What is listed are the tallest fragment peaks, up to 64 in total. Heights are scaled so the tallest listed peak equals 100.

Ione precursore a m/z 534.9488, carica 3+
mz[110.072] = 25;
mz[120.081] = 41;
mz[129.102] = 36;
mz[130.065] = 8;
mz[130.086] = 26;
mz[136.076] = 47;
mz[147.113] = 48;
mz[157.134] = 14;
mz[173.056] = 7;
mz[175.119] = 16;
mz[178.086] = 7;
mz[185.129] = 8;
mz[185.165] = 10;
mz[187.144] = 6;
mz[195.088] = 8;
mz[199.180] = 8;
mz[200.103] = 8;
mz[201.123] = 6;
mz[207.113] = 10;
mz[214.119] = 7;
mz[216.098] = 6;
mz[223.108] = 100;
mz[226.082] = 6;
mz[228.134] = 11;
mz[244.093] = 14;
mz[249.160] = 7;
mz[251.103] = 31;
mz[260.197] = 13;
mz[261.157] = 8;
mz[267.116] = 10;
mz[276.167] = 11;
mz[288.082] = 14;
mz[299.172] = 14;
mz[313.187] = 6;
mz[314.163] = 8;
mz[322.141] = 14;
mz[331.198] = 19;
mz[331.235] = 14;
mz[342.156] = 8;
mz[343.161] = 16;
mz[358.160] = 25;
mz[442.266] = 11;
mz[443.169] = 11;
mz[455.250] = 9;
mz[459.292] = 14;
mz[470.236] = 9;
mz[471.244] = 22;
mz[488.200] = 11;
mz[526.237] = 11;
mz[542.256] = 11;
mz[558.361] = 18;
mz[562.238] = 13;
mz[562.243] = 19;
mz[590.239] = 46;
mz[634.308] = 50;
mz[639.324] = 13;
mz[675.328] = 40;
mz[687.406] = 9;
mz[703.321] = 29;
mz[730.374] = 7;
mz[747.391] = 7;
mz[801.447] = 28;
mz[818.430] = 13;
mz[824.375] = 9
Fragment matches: y1+ 147.113, b5+ 590.239, Imm-F 120.081, a6+ 675.328, y1-H2O+ 129.102, b6+ 703.321, y7+ 801.447, y1-NH3+ 130.086, Imm-H 110.072, a5+ 562.243, y5+ 558.361, b6-H2O++ 343.161, VQA internal 299.172, y4+ 459.292, y3+ 331.235, y2+ 260.197, b6-CH4SO+ 639.324, y4-NH3+ 442.266, b5-CH4SO+ 526.237, b4+ 443.169, y6+ 687.406, HGF internal 342.156, QAI internal 313.187
Hits:
  TM[Oxidation]HGFIVNEVQAIK (confidence 99%)
Modified residues: oxidation on M2 | Precursor mass error: +0.6 ppm | Cleavages seen: 10 of 13 | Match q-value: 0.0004 | Precursor neutral mass: 1601.825 Da | Order not shown by the fragments: T1-G4

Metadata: Organisms in this study: Spodoptera frugiperda and Trichoplusia ni. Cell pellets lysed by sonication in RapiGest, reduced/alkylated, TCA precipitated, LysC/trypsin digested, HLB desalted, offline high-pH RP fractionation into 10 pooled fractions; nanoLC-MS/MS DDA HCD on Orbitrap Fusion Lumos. Sample conditions: strain: Sf21; material: cells; extract: tryptic peptides, high pH reversed-phase prefractionated; method: MaxQuant Andromeda peak list, HCD FTMS. The peptides result from digestion with trypsin. Fragment m/z values are singly charged equivalents where a charge could be assigned, and as recorded otherwise.